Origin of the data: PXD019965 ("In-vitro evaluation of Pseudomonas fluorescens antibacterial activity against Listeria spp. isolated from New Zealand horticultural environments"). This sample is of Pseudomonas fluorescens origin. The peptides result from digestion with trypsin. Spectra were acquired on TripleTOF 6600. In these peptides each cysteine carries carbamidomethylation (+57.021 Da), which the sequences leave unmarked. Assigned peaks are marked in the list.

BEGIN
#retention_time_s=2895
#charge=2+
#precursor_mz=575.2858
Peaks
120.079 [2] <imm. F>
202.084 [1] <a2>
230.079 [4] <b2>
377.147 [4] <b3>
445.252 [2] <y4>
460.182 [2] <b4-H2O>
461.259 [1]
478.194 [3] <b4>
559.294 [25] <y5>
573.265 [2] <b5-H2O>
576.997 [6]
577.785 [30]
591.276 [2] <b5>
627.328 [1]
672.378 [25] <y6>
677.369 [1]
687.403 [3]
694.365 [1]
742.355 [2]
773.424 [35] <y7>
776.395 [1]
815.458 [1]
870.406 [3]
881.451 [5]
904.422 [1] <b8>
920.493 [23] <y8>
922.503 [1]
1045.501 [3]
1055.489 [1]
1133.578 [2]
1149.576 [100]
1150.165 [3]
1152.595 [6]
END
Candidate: NDFTLNAQAR
Confidence: confident, 99%
Calculated mass: 1148.5574 Da
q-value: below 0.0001
Taxon: Pseudomonas fluorescens
Observed mass: 1148.557 Da